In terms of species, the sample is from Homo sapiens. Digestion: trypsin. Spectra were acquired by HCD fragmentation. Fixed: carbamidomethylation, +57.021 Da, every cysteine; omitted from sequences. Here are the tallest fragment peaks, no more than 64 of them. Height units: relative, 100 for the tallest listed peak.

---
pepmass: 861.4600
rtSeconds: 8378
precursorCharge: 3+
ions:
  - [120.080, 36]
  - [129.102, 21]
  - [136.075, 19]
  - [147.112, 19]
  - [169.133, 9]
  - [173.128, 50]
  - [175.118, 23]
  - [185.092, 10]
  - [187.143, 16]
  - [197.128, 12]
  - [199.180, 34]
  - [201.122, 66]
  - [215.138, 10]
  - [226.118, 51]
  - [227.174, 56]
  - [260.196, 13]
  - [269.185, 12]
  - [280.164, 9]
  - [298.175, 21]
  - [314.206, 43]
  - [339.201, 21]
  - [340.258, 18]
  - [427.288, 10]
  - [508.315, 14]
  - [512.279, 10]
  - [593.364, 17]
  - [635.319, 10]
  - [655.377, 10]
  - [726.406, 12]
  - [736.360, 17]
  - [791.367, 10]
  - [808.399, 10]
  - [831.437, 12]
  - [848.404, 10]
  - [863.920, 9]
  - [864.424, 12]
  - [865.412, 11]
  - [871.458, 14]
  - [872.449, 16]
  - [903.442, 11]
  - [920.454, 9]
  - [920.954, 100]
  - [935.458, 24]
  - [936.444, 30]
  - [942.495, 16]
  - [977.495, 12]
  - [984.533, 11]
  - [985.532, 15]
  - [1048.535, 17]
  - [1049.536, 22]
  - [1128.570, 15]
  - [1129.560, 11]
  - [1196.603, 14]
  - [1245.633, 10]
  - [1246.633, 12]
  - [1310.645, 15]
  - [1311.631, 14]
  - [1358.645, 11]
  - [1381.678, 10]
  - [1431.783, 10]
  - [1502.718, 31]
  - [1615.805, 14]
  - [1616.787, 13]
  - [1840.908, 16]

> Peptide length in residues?
Residues: 23.

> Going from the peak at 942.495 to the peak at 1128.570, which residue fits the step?
The distance between the peaks is 186.075, which fits the residue mass of tryptophan (W), 186.079.

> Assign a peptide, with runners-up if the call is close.
SLLLTTIPQIGSTEWSETLHN[+0.9840]LK (prob. 0.99)

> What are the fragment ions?
y1-H2O+ 129.10; y1+ 147.11; a2+ 173.13; b2+ 201.12; y2+ 260.20; b3+ 314.21; internal IPQ 339.20; internal LLL 340.26; b4+ 427.29; y4+ 512.28; y6+ 726.41; y14++ 808.40; y15-NH3++ 863.92; y15-NH3++ isotope 864.42; y16++ 920.95; y8+ 942.50; y17++ 977.50; y9+ 1128.57; y11+ 1358.65; y13+ 1502.72; y14+ 1615.81; y16+ 1840.91